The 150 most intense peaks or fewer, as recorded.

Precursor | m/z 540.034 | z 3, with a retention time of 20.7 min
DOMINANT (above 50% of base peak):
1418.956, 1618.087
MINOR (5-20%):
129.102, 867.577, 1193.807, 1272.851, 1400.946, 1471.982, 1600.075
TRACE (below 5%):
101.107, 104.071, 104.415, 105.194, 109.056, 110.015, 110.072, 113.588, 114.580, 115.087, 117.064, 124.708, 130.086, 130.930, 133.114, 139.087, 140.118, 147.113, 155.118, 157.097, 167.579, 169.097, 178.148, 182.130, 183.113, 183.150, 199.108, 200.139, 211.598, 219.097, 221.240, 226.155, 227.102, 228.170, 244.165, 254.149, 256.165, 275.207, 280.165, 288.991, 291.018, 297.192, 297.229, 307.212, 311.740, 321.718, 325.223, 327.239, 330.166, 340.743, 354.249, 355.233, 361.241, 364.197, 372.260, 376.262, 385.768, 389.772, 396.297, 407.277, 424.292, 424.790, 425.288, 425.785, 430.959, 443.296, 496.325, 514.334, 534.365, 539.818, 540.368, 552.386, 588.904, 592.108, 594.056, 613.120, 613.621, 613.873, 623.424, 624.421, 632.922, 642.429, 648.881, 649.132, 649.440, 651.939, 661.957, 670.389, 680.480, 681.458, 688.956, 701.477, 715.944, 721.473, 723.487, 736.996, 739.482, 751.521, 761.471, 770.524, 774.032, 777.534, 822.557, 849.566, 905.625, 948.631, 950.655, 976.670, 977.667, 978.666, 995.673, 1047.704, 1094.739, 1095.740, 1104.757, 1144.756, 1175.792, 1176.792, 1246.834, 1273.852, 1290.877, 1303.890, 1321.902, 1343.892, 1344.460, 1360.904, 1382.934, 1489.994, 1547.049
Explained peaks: 147.113 = y1 +K, 275.207 = y2 +K, 372.260 = y3 +P, 443.296 = y4 +A, 514.334 = y5 +A, 642.429 = y6 +K, 321.718 = y6(2+), 770.524 = y7 +K, 385.768 = y7(2+), 867.577 = y8 +P, 995.673 = y9 +K, 1094.739 = y10 +V, 1193.807 = y11 +V, 1321.902 = y12 +K, 1418.956 = y13 +P, 1547.049 = y14 +K, 774.032 = y14(2+), 200.139 = b2 +AK, 297.192 = b3 +P, 425.288 = b4 +K, 623.424 = b6 +VV, 751.521 = b7 +K, 376.262 = b7(2+), 976.670 = b9 +PK, 1104.757 = b10 +K, 1175.792 = b11 +A, 1246.834 = b12 +A, 1343.892 = b13 +P, 1471.982 = b14 +K, 129.102 = y1-18, 130.086 = y1-17, 354.249 = y3-18, 355.233 = y3-17, 182.130 = b2-18, 183.113 = b2-17, 280.165 = b3-17, 407.277 = b4-18, 1618.087 = prec, 169.097 = int(AP), 226.155 = int(KP), 228.170 = int(KV), 325.223 = int(PKV), 327.239 = int(KVV), 424.292 = int(PKVV), 496.325 = int(PKKAA), 552.386 = int(PKVVK), 649.440 = int(PKVVKP), 101.107 = imm. K, 624.421 = b6 M+1, 977.667 = b9 M+1, 1095.740 = y10 M+1, 1176.792 = b11 M+1
First choice: AKPKVVKPKKAAPKK
Probability correct: 0.99
PTMs: none; Calculated monoisotopic mass: 1617.0818 Da; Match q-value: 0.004; Species: Homo sapiens; Precursor neutral mass: 1617.080 Da

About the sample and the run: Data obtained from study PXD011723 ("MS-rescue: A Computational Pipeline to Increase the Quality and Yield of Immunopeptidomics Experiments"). Material from Homo sapiens was analysed. Prep note: protease digestion skipped. MS/MS acquired on Orbitrap Fusion Lumos.